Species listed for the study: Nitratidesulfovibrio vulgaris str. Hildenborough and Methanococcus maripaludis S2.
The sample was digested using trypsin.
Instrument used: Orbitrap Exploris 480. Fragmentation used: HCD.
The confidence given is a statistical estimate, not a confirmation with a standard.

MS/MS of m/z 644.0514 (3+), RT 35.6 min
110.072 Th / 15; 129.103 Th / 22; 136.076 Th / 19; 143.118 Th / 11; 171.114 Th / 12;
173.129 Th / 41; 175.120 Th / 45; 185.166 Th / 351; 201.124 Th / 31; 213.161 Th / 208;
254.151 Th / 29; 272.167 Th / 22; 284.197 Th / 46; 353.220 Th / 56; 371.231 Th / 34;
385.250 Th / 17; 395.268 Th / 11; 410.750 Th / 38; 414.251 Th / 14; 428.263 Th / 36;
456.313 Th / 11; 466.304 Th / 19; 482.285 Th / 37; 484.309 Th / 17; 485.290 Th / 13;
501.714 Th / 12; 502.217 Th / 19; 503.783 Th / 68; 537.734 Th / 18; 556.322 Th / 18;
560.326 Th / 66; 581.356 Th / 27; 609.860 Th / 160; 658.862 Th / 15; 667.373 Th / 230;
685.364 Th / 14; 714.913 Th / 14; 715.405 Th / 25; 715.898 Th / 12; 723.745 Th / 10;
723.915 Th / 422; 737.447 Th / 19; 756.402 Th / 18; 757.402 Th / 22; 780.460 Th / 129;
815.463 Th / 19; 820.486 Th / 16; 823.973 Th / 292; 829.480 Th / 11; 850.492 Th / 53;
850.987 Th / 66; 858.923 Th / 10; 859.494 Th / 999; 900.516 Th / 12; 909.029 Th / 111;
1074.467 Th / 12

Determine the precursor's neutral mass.
Subtract 1.00728 from the m/z and multiply the result by 3: 1929.132 Da.

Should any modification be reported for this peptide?
None.

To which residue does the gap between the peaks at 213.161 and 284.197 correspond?
Observed 71.036, residue mass 71.037, matched to alanine (A).

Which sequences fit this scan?
IVASILDVLGEHVRPGVR
Confidence in the match: near certain, 99%

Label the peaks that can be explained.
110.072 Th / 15 imm. H; 129.103 Th / 22 ?; 136.076 Th / 19 ?; 143.118 Th / 11 int VA-CO; 171.114 Th / 12 int VA;
173.129 Th / 41 int SI-CO; 175.120 Th / 45 y1+; 185.166 Th / 351 a2+; 201.124 Th / 31 int SI; 213.161 Th / 208 b2+;
254.151 Th / 29 int PGV; 272.167 Th / 22 ?; 284.197 Th / 46 b3+; 353.220 Th / 56 b4-H2O+; 371.231 Th / 34 b4+;
385.250 Th / 17 ?; 395.268 Th / 11 ?; 410.750 Th / 38 y7++; 414.251 Th / 14 ?; 428.263 Th / 36 y4+;
456.313 Th / 11 ?; 466.304 Th / 19 b5-H2O+; 482.285 Th / 37 ?; 484.309 Th / 17 b5+; 485.290 Th / 13 ?;
501.714 Th / 12 ?; 502.217 Th / 19 ?; 503.783 Th / 68 y9++; 537.734 Th / 18 ?; 556.322 Th / 18 ?;
560.326 Th / 66 y10++; 581.356 Th / 27 ?; 609.860 Th / 160 y11++; 658.862 Th / 15 y12-NH3++; 667.373 Th / 230 y12++;
685.364 Th / 14 ?; 714.913 Th / 14 y13-H2O++; 715.405 Th / 25 y13-NH3++; 715.898 Th / 12 ?; 723.745 Th / 10 ?;
723.915 Th / 422 y13++; 737.447 Th / 19 ?; 756.402 Th / 18 ?; 757.402 Th / 22 ?; 780.460 Th / 129 y14++;
815.463 Th / 19 y15-NH3++; 820.486 Th / 16 y7+; 823.973 Th / 292 y15++; 829.480 Th / 11 ?; 850.492 Th / 53 y16-H2O++;
850.987 Th / 66 y16-NH3++; 858.923 Th / 10 ?; 859.494 Th / 999 y16++; 900.516 Th / 12 y17-NH3++; 909.029 Th / 111 y17++;
1074.467 Th / 12 ?

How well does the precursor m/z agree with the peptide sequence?
m/z calculated: 644.0459. Resulting error: +8.5 ppm.

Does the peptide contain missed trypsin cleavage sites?
The peptide contains none.